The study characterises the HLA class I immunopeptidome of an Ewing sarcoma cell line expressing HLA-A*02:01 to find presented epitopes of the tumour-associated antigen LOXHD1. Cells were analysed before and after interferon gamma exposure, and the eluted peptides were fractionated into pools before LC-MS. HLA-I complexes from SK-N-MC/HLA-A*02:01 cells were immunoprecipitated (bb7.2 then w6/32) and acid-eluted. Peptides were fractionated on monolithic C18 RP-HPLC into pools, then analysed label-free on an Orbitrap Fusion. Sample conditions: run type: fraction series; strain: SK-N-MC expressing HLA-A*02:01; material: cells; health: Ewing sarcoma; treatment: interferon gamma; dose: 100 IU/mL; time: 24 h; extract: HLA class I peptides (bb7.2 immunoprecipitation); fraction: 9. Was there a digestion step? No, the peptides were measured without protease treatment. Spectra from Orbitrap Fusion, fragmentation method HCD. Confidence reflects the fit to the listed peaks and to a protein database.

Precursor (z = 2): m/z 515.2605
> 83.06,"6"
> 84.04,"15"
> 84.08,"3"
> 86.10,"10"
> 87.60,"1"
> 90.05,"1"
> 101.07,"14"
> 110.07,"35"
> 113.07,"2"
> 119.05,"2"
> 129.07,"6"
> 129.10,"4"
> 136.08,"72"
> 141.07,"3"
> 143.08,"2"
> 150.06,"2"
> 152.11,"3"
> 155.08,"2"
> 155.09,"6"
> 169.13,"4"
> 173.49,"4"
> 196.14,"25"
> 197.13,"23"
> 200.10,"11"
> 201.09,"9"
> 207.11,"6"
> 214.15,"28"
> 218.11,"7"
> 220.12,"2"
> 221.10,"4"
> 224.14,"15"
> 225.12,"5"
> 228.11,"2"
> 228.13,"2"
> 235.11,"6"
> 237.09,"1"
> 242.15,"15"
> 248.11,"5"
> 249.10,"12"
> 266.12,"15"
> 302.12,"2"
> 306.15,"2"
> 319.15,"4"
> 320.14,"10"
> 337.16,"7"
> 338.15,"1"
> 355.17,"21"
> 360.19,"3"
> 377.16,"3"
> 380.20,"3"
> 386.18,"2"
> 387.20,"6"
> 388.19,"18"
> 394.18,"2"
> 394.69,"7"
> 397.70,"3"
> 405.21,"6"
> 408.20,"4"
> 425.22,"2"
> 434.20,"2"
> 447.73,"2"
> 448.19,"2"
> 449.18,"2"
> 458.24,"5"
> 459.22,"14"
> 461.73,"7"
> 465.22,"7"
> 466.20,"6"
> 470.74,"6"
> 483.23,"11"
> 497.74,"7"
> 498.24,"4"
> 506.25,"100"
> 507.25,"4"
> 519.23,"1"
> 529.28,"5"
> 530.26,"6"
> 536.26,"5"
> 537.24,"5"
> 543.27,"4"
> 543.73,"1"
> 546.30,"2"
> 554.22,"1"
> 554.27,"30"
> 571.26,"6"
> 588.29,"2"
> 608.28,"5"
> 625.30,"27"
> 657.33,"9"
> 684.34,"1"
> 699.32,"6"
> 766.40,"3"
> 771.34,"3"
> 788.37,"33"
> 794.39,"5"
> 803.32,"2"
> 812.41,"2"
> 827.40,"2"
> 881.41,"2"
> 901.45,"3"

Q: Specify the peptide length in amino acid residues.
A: 9 amino acid residues.

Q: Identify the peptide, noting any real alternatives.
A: QLYAAQHQA, 0.99

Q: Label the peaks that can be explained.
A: 90.05 (y1) | 218.11 (y2) | 355.17 (y3) | 483.23 (y4) | 554.27 (y5) | 625.30 (y6) | 788.37 (y7) | 394.69 (y7++) | 901.45 (y8) | 242.15 (b2) | 405.21 (b3) | 812.41 (b7) | 470.74 (b8++) | 200.10 (y2-H2O) | 201.09 (y2-NH3) | 337.16 (y3-H2O) | 338.15 (y3-NH3) | 465.22 (y4-H2O) | 466.20 (y4-NH3) | 537.24 (y5-NH3) | 608.28 (y6-NH3) | 771.34 (y7-NH3) | 386.18 (y7-NH3++) | 224.14 (b2-H2O) | 225.12 (b2-NH3) | 387.20 (b3-H2O) | 388.19 (b3-NH3) | 458.24 (b4-H2O) | 459.22 (b4-NH3) | 529.28 (b5-H2O) | 530.26 (b5-NH3) | 657.33 (b6-H2O) | 794.39 (b7-H2O) | 397.70 (b7-H2O++) | 461.73 (b8-H2O++) | 101.07 (a1) | 214.15 (a2) | 506.25 (prec-H2O++) | 143.08 (internal AA) | 207.11 (internal YA-CO) | 235.11 (internal YA) | 266.12 (internal QH) | 306.15 (internal YAA) | 394.18 (internal QHQ) | 408.20 (internal AAQH) | 434.20 (internal YAAQ) | 84.04 (Q-NH3 immonium) | 86.10 (L/I immonium) | 110.07 (H immonium) | 136.08 (Y immonium)

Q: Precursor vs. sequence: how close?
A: The theoretical value, m/z 515.2592, yields a relative error of +2.4 ppm.